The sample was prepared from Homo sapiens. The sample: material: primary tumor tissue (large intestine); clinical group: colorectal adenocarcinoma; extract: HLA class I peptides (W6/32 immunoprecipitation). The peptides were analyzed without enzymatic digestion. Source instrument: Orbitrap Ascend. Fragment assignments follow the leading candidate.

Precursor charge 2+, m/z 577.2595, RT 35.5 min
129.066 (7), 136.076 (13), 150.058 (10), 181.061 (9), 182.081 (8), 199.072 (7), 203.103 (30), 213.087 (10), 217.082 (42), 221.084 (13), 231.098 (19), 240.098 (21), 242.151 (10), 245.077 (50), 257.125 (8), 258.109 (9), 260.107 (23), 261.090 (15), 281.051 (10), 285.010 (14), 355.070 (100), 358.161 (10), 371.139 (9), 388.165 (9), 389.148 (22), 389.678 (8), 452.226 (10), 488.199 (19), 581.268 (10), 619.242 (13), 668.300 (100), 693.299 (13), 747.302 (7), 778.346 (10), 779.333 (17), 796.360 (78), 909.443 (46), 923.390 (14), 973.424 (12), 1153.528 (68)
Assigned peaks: y1 +Y at 182.081; y3 +RN at 452.226; y4 +E at 581.268; y5 +S at 668.300; y6 +Q at 796.360; y7 +L at 909.443; b2 +DE at 245.077; b3 +L at 358.161; y6-H2O at 778.346; y6-NH3 at 779.333; y6-H2O 2+ at 389.678; a2 at 217.082; internal-LQ at 242.151; immonium Y at 136.076
Match: DELQSERNY
Certainty: almost certain
Modified residues: none | Formula: C47H72N14O20 | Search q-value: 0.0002 | Protein match: Structural maintenance of chromosomes protein 3 (SMC3, Q9UQE7) | Organism: Homo sapiens